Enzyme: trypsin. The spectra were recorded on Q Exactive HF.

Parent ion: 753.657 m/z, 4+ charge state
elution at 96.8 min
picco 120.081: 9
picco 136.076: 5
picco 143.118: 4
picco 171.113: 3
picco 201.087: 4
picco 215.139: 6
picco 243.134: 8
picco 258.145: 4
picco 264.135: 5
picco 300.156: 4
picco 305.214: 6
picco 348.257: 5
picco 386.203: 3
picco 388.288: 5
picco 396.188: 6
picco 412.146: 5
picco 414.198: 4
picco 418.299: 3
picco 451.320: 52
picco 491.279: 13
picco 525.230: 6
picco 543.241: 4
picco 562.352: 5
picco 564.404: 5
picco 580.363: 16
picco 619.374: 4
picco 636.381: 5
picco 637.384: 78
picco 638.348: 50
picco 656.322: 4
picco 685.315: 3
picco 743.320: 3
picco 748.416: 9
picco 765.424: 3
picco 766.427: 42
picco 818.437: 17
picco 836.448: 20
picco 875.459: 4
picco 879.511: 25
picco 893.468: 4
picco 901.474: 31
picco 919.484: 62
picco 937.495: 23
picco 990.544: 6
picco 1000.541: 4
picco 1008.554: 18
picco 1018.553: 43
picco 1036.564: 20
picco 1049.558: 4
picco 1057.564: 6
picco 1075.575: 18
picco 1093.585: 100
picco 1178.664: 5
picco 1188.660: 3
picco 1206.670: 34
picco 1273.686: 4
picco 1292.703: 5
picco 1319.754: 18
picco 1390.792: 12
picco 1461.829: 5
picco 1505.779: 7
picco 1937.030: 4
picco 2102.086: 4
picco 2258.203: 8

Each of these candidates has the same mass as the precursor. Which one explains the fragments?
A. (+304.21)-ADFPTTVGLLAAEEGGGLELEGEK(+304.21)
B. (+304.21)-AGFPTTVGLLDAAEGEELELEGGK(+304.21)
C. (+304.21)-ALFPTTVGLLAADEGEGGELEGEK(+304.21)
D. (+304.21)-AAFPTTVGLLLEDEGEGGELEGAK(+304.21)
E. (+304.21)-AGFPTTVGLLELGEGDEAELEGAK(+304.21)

(+304.21)-ADFPTTVGLLAAEEGGGLELEGEK(+304.21), listed as A. How many b and y ions does each candidate match? 18 for A, 3 for B, 6 for C, 1 for D and 2 for E.

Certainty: 99%
Explained peaks: 451.320 [y1]; 580.363 [y2]; 637.384 [y3]; 766.427 [y4]; 879.511 [y5]; 1008.554 [y6]; 1178.664 [y8]; 1292.703 [y10]; 491.279 [b2]; 638.348 [b3]; 836.448 [b5]; 937.495 [b6]; 1036.564 [b7]; 1093.585 [b8]; 1206.670 [b9]; 1319.754 [b10]; 1390.792 [b11]; 1461.829 [b12]; 562.352 [y2-H2O]; 619.374 [y3-H2O]; 748.416 [y4-H2O]; 990.544 [y6-H2O]; 818.437 [b5-H2O]; 919.484 [b6-H2O]; 1018.553 [b7-H2O]; 1075.575 [b8-H2O]; 1188.660 [b9-H2O]; 348.257 [a1]; 143.118 [GL-CO internal]; 171.113 [GL internal]; 201.087 [AE internal]; 215.139 [LE-CO internal]; 243.134 [LE internal]; 258.145 [TVG internal]; 300.156 [PTT internal]; 120.081 [immonium F]; 305.214 [tag ion]